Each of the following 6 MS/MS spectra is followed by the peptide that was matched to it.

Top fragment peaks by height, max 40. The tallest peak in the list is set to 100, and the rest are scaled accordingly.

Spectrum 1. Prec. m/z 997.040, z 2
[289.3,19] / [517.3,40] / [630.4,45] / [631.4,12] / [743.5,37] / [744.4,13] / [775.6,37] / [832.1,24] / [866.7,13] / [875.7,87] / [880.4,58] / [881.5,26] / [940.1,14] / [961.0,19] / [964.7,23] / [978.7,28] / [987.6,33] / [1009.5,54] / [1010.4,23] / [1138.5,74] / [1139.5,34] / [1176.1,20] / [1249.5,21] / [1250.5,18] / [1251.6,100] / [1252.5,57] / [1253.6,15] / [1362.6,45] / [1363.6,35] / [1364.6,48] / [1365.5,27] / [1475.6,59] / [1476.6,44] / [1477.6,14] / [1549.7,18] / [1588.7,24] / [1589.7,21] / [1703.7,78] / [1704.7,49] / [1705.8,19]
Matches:
- IESLGQILEEHLILDNR picked at isotope +1 (99%)
Assignments:
289.3 y2
517.3 y4
630.4 y5
743.5 y6
880.4 y7
1009.5 y8
1138.5 y9
1251.6 y10
1364.6 y11
1549.7 y13
775.6 y13(2+)
832.1 y14(2+)
875.7 y15(2+)
940.1 y16(2+)
1249.5 b11
1362.6 b12
1475.6 b13
1588.7 b14
1703.7 b15
987.6 precursor-H2O(2+)
631.4 y5 iso1
744.4 y6 iso1
881.5 y7 iso1
1010.4 y8 iso1
1139.5 y9 iso1
1250.5 b11 iso1
1252.5 y10 iso1
1363.6 b12 iso1
1365.5 y11 iso1
1476.6 b13 iso1
1589.7 b14 iso1
1704.7 b15 iso1

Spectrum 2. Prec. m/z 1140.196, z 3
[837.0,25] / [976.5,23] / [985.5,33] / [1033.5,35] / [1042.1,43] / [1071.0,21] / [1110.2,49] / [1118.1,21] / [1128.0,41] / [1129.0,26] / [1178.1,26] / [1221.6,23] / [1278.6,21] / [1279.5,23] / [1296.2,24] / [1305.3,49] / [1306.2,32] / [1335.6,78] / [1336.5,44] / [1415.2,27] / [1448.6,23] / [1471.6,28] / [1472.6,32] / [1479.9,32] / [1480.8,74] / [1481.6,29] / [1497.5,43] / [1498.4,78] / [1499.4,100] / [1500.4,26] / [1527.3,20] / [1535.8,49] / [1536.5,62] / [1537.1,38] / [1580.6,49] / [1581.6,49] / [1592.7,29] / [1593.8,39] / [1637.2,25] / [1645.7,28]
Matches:
- KEAESC(mmts)DC(mmts)LQGFQLTHSLGGGTGSGMGTLLISK picked at isotope +1 (99%)
Assignments:
1221.6 y13
1335.6 y15
1448.6 y16
1535.8 y17
837.0 y18(2+)
1110.2 y23(2+)
1305.3 y26(2+)
1480.8 y29(2+)
1580.6 y31(2+)
1645.7 y32(2+)
985.5 b17(2+)
1042.1 b18(2+)
1178.1 b22(2+)
1479.9 b29(2+)
1536.5 b30(2+)
1592.7 b31(2+)
1296.2 y26-H2O(2+)
976.5 b17-H2O(2+)
1527.3 b30-H2O(2+)
1278.6 y14 or b25(2+)
1336.5 y15 iso1

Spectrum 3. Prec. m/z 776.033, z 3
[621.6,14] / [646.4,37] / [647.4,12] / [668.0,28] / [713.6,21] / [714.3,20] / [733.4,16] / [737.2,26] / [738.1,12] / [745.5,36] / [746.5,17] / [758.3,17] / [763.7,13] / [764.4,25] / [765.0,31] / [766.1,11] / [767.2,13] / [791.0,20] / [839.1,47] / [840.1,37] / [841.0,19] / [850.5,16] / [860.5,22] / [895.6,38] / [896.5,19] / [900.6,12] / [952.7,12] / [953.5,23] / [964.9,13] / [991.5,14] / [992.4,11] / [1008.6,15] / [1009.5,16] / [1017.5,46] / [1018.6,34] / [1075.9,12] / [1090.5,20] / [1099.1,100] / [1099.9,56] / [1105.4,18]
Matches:
- KYEDIC(mmts)PSTHNMDVPFVKR picked at isotope +1 (99%)
Assignments:
646.4 y5
745.5 y6
860.5 y7
991.5 y8
764.4 y13(2+)
839.1 y14(2+)
895.6 y15(2+)
1017.5 y17(2+)
1099.1 y18(2+)
668.0 b11(2+)
733.4 b12(2+)
791.0 b13(2+)
647.4 y5 iso1
746.5 y6 iso1
992.4 y8 iso1

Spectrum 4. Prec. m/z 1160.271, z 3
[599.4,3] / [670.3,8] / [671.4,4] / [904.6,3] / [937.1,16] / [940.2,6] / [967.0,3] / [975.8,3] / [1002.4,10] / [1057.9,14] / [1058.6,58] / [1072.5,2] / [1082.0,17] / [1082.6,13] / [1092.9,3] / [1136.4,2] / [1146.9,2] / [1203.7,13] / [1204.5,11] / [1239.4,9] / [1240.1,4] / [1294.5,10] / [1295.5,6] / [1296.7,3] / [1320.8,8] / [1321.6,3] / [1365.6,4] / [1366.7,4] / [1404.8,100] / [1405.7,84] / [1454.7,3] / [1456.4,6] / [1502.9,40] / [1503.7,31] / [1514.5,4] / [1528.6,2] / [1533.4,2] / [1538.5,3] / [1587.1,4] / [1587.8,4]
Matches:
- YAAPAPVPAYAPAYAAPVAHYAPAPAPAAYAAPVAK picked at isotope +1 (90%)
Assignments:
599.4 y13(2+)
1294.5 y14
1365.6 y15
1528.6 y16
1203.7 y25(2+)
1239.4 y26(2+)
1320.8 y27(2+)
904.6 y28(3+)
1404.8 y29(2+)
937.1 y29(3+)
1502.9 y31(2+)
1538.5 y32(2+)
1587.1 y33(2+)
1058.6 y33(3+)
1082.0 y34(3+)
670.3 b7
1072.5 b11
1002.4 y21(2+) or y31(3+)
671.4 b7 iso1
1295.5 y14 iso1

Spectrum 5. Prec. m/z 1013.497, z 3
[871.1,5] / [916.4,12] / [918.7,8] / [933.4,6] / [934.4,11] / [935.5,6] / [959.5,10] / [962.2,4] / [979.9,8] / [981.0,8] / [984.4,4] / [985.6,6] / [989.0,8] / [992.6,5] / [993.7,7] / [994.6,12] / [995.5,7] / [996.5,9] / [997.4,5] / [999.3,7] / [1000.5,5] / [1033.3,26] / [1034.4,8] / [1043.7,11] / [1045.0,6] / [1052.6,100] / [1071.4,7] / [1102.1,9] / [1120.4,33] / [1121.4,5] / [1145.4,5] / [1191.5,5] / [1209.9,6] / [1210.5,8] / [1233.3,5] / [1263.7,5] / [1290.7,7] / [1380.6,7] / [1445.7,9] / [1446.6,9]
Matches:
- AFSEALESVPMALAENSGLSPIDTLTDMK picked at isotope +1 (90%)
Assignments:
1033.3 y9
1120.4 y10
1290.7 y12
1052.6 y20(2+)
1102.1 y21(2+)
1210.5 y23(2+)
934.4 b9
959.5 b19(2+)
1380.6 b27(2+)
1043.7 y20-H2O(2+)
916.4 b9-H2O
935.5 b9 iso1
1034.4 y9 iso1
1121.4 y10 iso1

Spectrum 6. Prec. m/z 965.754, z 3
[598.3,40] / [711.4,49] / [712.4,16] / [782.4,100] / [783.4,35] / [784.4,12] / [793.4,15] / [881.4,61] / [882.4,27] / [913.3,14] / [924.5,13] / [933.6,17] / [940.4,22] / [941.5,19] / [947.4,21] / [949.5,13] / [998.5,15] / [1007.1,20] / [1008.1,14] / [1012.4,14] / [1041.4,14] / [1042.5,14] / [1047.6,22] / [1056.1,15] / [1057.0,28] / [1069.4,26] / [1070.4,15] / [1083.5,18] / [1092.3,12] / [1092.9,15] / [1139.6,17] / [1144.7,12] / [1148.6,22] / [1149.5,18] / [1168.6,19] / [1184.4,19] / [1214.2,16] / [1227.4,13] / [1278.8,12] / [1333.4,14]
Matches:
- FKELQFFTGESMDC(mmts)DGMVALMEYR picked at isotope +2 (98%)
Assignments:
598.3 y4
711.4 y5
782.4 y6
881.4 y7
1012.4 y8
1069.4 y9
1184.4 y10
1333.4 y11
793.4 b6
940.4 b7
1041.4 b8
1227.4 b10
913.3 b15(2+)
1007.1 b17(2+)
1092.3 b19(2+)
1148.6 b20(2+)
1214.2 b21(2+)
1278.8 b22(2+)
1047.6 b18-H2O(2+)
1139.6 b20-H2O(2+)
712.4 y5 iso1
783.4 y6 iso1
882.4 y7 iso1
1070.4 y9 iso1

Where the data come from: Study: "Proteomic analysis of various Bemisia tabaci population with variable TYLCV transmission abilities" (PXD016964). Organism: Bemisia tabaci. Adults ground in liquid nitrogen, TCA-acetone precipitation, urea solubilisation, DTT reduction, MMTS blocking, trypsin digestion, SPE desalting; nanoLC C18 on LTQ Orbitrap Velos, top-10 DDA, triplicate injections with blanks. Recorded for this sample: material: whole adult insects; medium: cotton seedlings. Digestion was done with trypsin. Run on LTQ Orbitrap Velos. Fragment m/z values are accurate only to about 0.5.